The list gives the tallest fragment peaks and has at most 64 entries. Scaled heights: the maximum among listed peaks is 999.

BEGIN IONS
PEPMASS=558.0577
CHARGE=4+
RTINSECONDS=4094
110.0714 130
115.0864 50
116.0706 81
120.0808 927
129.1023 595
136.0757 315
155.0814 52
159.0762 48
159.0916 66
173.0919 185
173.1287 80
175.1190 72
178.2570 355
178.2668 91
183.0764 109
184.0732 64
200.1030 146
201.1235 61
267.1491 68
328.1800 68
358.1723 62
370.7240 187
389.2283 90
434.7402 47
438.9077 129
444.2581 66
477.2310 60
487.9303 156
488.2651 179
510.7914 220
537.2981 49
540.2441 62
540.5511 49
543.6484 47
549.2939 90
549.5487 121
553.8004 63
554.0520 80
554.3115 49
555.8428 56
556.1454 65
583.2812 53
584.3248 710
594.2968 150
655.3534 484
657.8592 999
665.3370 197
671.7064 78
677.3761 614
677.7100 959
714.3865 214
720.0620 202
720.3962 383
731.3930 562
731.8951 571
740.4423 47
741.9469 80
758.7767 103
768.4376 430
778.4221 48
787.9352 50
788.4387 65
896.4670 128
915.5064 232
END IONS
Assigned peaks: 175.1190 = y1 +R, 389.2283 = y5(2+), 510.7914 = y7(2+) +KD, 584.3248 = y8(2+) +F, 657.8592 = y9(2+) +F, 438.9077 = y9(3+), 731.3930 = y10(2+) +F, 487.9303 = y10(3+), 787.9352 = y11(2+) +I, 677.3761 = y15(3+), 720.0620 = y16(3+) +Q, 200.1030 = b2 +AQ, 655.3534 = b6, 328.1800 = b6(2+), 768.4376 = b7 +I, 915.5064 = b8 +F, 183.0764 = b2-17, 740.4423 = a7, 553.8004 = precursor-17(4+), 120.0808 = imm F, 159.0916 = imm W, 488.2651 = y10(3+) isotope, 554.0520 = precursor-17(4+) isotope, 677.7100 = y15(3+) isotope, 720.3962 = y16(3+) isotope, 731.8951 = y10(2+) isotope, 788.4387 = y11(2+) isotope
Proposed peptide: AQIRGEIFFFKDRFIWR
Posterior probability: 99%
Modified residues: none
Calculated mass: 2228.2007 Da
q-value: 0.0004
Source protein: 72 kDa type IV collagenase (MMP2, P08253)
Protein positions: 479-495
Taxon: Homo sapiens
Measured neutral mass: 2228.202 Da
Looks chimeric with: ITGKWFYIASAFRN (3+, m/z 558.63): 594.2968 = y5, 665.3370 = y6, 778.4221 = y7, 896.4670 = b7

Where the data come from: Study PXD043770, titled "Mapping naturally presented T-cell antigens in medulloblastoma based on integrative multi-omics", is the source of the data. The biological material was derived from Homo sapiens. Recorded for this sample: material: brain tumor tissue; clinical group: medulloblastoma; extract: HLA class II immunoprecipitation (Tü39 and L243). Data were acquired on peptides that had not been treated with a protease. Peptides were fragmented with HCD and the spectra were recorded on Orbitrap Fusion Lumos.